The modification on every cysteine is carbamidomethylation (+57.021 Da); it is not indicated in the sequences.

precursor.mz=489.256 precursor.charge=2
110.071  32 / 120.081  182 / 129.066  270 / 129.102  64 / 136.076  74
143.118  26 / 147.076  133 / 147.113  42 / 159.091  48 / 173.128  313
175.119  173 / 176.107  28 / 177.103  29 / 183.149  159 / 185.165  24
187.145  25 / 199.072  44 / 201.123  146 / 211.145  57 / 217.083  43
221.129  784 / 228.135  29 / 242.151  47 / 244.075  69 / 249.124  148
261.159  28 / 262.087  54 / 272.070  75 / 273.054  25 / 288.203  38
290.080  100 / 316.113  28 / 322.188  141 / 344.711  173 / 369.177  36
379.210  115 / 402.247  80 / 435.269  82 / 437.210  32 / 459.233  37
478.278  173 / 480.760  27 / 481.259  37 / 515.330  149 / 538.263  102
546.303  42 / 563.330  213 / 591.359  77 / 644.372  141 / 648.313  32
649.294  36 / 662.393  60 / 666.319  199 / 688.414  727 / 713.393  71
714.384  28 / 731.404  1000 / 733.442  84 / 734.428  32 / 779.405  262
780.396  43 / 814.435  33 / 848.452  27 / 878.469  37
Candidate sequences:
* EDAVQFIR, 90%
Modified residues: none; Elemental formula: C43H68N12O14; Calculated mass: 976.4978 Da; Backbone bonds with an ion: 7 of 7; Order not shown by the fragments: none
Fragment ions:
110.071  32 ? / 120.081  182 imm(F) / 129.066  270 ? / 129.102  64 ? / 136.076  74 ?
143.118  26 ? / 147.076  133 ? / 147.113  42 ? / 159.091  48 ? / 173.128  313 ?
175.119  173 y1 / 176.107  28 ? / 177.103  29 ? / 183.149  159 ? / 185.165  24 ?
187.145  25 ? / 199.072  44 ? / 201.123  146 ? / 211.145  57 ? / 217.083  43 a2
221.129  784 ? / 228.135  29 ? / 242.151  47 ? / 244.075  69 ? / 249.124  148 ?
261.159  28 ? / 262.087  54 ? / 272.070  75 ? / 273.054  25 ? / 288.203  38 y2
290.080  100 ? / 316.113  28 b3 / 322.188  141 ? / 344.711  173 ? / 369.177  36 ?
379.210  115 ? / 402.247  80 ? / 435.269  82 y3 / 437.210  32 ? / 459.233  37 ?
478.278  173 ? / 480.760  27 ? / 481.259  37 ? / 515.330  149 ? / 538.263  102 ?
546.303  42 y4-NH3 / 563.330  213 y4 / 591.359  77 ? / 644.372  141 ? / 648.313  32 ?
649.294  36 ? / 662.393  60 y5 / 666.319  199 ? / 688.414  727 ? / 713.393  71 ?
714.384  28 ? / 731.404  1000 ? / 733.442  84 y6 / 734.428  32 ? / 779.405  262 ?
780.396  43 ? / 814.435  33 ? / 848.452  27 y7 / 878.469  37 ?

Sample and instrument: The sample originates from Mus musculus. Recorded for this sample: material: primary myoblasts; genotype: floxed control (Tnf flox); time: 2 days differentiation; extract: cytoplasmic protein fraction. Protein cleavage by trypsin. Setup: Orbitrap Exploris 480, HCD.